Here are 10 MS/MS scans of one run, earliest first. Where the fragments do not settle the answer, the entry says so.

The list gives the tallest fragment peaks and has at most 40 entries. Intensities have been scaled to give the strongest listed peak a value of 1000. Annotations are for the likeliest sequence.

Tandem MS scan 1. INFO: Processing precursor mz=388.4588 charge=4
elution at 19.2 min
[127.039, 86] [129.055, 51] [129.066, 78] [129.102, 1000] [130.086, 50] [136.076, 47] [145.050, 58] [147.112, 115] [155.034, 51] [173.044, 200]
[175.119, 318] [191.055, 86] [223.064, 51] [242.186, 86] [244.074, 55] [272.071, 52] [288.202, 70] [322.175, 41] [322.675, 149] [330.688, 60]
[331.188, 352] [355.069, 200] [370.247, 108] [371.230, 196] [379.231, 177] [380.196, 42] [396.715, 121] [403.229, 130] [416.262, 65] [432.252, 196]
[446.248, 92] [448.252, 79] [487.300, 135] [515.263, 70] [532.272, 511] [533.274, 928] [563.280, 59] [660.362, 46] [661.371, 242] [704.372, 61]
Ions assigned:
- 175.119: y1 +R
- 448.252: y4 +SSV
- 563.280: y5 +D
- 396.715: b7++
- 446.248: b8++ +V
Candidate sequences: {"RHRPSTGVPDSSVR": "90%"}
Calculated monoisotopic mass: 1549.8073 Da
Mass error: -0.8 ppm
Source protein: 1-phosphatidylinositol 4,5-bisphosphate phosphodiesterase beta-3 (Plcb3, P51432)
Protein positions: 470-483

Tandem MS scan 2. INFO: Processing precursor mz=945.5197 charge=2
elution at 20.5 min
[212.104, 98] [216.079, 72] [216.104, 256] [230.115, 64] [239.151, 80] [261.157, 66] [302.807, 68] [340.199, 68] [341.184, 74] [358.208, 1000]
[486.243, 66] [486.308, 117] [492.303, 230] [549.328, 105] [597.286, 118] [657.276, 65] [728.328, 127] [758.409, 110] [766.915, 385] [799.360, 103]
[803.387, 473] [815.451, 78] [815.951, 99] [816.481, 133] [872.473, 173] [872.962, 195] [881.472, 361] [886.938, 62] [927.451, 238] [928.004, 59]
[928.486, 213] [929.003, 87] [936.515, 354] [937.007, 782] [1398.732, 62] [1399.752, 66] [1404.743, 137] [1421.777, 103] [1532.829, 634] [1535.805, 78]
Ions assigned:
- 261.157: y2 +NK
- 358.208: y3 +P
- 486.308: y4 +K
- 1398.732: y14
- 1535.805: y15 +H
- 492.303: b4
- 549.328: b5 +G
- 816.481: b8 +PGI
- 1404.743: b14
- 1532.829: b15 +K
- 766.915: b15++
- 815.451: b16++ +P
- 872.473: b17++ +N
- 340.199: y3-H2O
- 341.184: y3-NH3
- 928.486: y9-H2O
- 239.151: b2-NH3
- 758.409: b15-NH3++
- 936.515: prec-H2O++
- 937.007: prec-NH3++
- 212.104: PN internal
- 815.951: b16++ 13C
Candidate sequences: {"VRVHGPGIQSGTTNKPNK": "90%"}
Calculated monoisotopic mass: 1889.0231 Da
Mass error: +0.9 ppm
Source protein: Filamin-A (Flna, Q8BTM8)
Protein positions: 1358-1375

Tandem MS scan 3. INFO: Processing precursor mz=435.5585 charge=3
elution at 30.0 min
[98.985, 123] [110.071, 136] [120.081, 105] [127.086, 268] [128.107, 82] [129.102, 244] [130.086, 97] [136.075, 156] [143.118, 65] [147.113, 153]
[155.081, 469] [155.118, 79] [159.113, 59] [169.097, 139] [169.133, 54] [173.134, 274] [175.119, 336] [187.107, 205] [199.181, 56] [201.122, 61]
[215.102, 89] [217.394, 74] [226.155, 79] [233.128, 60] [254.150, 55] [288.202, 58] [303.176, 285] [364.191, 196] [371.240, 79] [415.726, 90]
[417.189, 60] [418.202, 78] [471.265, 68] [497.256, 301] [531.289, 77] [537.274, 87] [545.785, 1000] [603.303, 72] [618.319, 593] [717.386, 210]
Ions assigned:
- 175.119: y1 +R
- 288.202: y2 +L
- 415.726: y6++
- 497.256: y7++ +Y
- 545.785: y8++ +P
- 364.191: y8+++
- 603.303: y9++ +D
- 215.102: b2 +VD
- 537.274: y8-NH3++
- 187.107: a2
- 136.075: imm(Y)
Candidate sequences: {"VDPYEREQLR": "99%"}
Calculated monoisotopic mass: 1303.6521 Da
Mass error: +1.2 ppm
Source protein: Calpain-1 catalytic subunit (Capn1, O35350)
Protein positions: 317-326

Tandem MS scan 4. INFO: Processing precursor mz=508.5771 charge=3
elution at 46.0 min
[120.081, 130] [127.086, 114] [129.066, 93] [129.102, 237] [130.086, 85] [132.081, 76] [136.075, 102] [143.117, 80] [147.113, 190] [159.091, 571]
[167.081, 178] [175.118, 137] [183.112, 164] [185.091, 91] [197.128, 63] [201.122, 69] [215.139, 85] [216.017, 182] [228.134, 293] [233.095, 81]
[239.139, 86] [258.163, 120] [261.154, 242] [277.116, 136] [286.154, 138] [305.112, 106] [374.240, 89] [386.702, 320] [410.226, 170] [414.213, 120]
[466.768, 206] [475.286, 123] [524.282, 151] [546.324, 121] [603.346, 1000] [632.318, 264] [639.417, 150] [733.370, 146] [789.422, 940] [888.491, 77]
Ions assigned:
- 175.118: y1 +R
- 410.226: y6++
- 466.768: y7++ +L
- 524.282: y8++ +D
- 632.318: y10++ +SE
- 233.095: a2
- 136.075: imm(Y)
Candidate sequences: {"EMSEDLPYEVRR": "90%"}
Calculated monoisotopic mass: 1522.7086 Da
Mass error: +0.6 ppm
Source protein: Aspartoacylase (Aspa, Q8R3P0)
Protein positions: 80-91

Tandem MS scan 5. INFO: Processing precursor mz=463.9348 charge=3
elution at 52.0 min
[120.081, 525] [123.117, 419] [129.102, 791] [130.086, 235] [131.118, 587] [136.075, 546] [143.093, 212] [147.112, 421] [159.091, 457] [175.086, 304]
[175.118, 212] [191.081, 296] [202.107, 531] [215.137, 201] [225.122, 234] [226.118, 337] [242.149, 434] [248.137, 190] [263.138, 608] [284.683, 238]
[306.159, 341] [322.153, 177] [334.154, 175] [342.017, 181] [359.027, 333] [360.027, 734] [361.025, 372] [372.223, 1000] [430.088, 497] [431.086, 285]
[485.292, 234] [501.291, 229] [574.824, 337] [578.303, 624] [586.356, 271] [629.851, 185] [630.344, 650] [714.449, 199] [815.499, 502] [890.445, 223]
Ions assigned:
- 147.112: y1 +K
- 372.223: y3 +PQ
- 586.356: y5 +TL
- 714.449: y6 +K
- 815.499: y7 +T
- 501.291: y8++ +W
- 574.824: y9++ +F
- 242.149: b2 +LQ
- 129.102: y1-H2O
- 130.086: y1-NH3
- 629.851: y10-H2O++
- 630.344: y10-NH3++
- 225.122: b2-NH3
- 120.081: imm(F)
- 159.091: imm(W)
Candidate sequences: {"LQFWTKTLPQK": "99%"}
Calculated monoisotopic mass: 1388.7816 Da
Mass error: +0.7 ppm

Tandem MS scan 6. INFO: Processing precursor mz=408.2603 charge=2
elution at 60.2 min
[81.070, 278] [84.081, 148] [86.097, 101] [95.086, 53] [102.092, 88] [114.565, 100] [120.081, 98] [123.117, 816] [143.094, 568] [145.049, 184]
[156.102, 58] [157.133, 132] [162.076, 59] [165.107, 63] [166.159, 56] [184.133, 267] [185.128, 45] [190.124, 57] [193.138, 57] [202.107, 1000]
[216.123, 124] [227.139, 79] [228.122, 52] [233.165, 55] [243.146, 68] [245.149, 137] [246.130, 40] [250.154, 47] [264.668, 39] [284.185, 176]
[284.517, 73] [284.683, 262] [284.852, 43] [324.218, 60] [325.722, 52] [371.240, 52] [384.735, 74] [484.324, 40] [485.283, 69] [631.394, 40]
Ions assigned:
- 371.240: y3 +VPR
- 484.324: y4 +I
- 631.394: y5 +F
- 185.128: b2 +AL
- 157.133: a2
- 86.097: imm(L/I)
- 120.081: imm(F)
Candidate sequences: {"ALFIVPR": "85%"}
Calculated monoisotopic mass: 814.5065 Da
Mass error: -0.6 ppm

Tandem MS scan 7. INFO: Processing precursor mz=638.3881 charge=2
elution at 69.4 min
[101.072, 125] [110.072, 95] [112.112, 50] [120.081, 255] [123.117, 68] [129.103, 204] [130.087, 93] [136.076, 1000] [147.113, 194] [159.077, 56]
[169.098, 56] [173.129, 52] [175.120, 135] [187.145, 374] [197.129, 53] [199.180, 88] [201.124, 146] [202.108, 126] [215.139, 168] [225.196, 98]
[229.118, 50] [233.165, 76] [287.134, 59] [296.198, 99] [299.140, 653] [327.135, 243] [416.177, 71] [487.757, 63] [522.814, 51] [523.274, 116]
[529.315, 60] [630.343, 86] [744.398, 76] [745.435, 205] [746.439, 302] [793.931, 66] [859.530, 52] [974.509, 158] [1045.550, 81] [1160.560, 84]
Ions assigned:
- 147.113: y1 +K
- 215.139: b2 +TI
- 129.103: y1-H2O
- 130.087: y1-NH3
- 746.439: y6-NH3
- 859.530: y7-NH3
- 522.814: y9-NH3++
- 197.129: b2-H2O
- 187.145: a2
- 101.072: imm(Q)
- 120.081: imm(F)
Candidate sequences: {"TIQGLIDFIKK": "60%"}

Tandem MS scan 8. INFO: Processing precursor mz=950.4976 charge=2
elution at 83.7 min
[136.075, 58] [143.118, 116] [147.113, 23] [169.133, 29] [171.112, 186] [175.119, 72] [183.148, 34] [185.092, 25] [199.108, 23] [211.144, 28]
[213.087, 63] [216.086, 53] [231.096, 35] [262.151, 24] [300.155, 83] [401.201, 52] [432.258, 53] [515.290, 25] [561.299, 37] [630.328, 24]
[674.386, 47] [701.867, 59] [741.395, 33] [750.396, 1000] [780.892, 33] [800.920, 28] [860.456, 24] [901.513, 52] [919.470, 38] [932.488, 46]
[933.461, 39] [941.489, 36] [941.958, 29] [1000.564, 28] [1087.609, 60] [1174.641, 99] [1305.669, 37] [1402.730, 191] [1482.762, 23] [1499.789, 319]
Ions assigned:
- 175.119: y1 +R
- 262.151: y2 +S
- 432.258: y4 +GL
- 561.299: y5 +E
- 674.386: y6 +L
- 901.513: y8 +NL
- 1087.609: y10 +SV
- 1174.641: y11 +S
- 1305.669: y12 +M
- 1402.730: y13 +P
- 701.867: y13++
- 1499.789: y14 +P
- 750.396: y14++
- 800.920: y15++ +T
- 171.112: b2 +AV
- 300.155: b3 +E
- 401.201: b4 +T
- 1482.762: y14-NH3
- 741.395: y14-H2O++
- 143.118: a2
- 941.489: prec-H2O++
- 199.108: TP internal
- 213.087: ET-H2O internal
- 231.096: ET internal
Candidate sequences: {"AVETPPMSSVNLLEGLSR": "99%"}
Calculated monoisotopic mass: 1898.9772 Da
Mass error: +1.8 ppm
Source protein: GTPase-activating protein and VPS9 domain-containing protein 1 (Gapvd1, Q6PAR5)
Protein positions: 387-404

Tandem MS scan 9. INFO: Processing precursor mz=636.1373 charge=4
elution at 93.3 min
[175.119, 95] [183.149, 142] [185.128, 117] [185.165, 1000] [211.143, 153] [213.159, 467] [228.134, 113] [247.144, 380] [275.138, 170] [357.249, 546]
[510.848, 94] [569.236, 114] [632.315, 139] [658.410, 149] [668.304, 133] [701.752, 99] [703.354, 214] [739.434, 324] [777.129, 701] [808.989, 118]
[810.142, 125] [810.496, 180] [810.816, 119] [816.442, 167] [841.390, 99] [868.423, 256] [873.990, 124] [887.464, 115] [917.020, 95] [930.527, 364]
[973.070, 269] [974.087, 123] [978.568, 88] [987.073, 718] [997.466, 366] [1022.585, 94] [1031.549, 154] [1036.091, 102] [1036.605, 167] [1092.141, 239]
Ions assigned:
- 357.249: y3 +PLK
- 510.848: y9++
- 658.410: y17+++
- 739.434: y19+++ +NE
- 777.129: y20+++ +I
- 810.142: y21+++ +V
- 213.159: b2 +LV
- 1036.605: b18++
- 185.165: a2
Candidate sequences: {"LVINEPNRLPLFDAIRPLIPLK": "90%"}
Calculated monoisotopic mass: 2540.5206 Da
Mass error: -0.2 ppm
Source protein: Harmonin (Ush1c, Q9ES64)
Protein positions: 48-69

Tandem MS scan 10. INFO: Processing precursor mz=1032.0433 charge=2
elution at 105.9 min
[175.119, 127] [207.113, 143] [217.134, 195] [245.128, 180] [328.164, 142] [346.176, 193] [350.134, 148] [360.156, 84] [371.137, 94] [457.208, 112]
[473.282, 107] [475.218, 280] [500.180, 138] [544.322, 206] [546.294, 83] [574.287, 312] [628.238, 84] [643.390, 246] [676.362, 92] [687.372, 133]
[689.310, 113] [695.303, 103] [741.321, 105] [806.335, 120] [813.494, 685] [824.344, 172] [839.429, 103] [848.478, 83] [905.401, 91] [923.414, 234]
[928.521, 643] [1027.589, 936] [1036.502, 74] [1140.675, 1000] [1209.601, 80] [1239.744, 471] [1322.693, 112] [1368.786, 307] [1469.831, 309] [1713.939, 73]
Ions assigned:
- 175.119: y1 +R
- 473.282: y4 +NAL
- 544.322: y5 +A
- 643.390: y6 +V
- 813.494: y8 +GI
- 928.521: y9 +D
- 1027.589: y10 +V
- 1140.675: y11 +I
- 1239.744: y12 +V
- 1368.786: y13 +E
- 1469.831: y14 +T
- 1713.939: y16 +PF
- 350.134: b3 +SFD
- 695.303: b6 +PFT
- 824.344: b7 +E
- 923.414: b8 +V
- 1036.502: b9 +I
- 848.478: y16-H2O++
- 806.335: b7-H2O
- 905.401: b8-H2O
- 207.113: a2
- 217.134: PF-CO internal
- 245.128: PF internal
- 328.164: PFT-H2O internal
- 346.176: PFT internal
- 360.156: FDP internal
- 475.218: PFTE internal
- 574.287: PFTEV internal
- 687.372: PFTEVI internal
Candidate sequences: {"SFDPFTEVIVDGIVANALR": "99%"}
Calculated monoisotopic mass: 2062.0735 Da
Mass error: -0.7 ppm
Source protein: 1-phosphatidylinositol 4,5-bisphosphate phosphodiesterase beta-3 (Plcb3, P51432)
Protein positions: 712-730

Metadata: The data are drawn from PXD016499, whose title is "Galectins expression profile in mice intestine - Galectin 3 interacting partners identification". Source organism: Mus musculus. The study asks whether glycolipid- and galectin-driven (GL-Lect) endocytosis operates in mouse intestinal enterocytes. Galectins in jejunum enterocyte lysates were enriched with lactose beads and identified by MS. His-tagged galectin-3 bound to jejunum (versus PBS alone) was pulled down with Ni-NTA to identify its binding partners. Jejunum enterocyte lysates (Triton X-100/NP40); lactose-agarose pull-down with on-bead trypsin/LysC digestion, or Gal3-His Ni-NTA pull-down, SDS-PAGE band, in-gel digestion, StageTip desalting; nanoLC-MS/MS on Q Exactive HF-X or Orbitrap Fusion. Experimental condition: strain: C57BL/6; material: jejunum enterocytes. The sample was digested using trypsin. Fragmentation by HCD.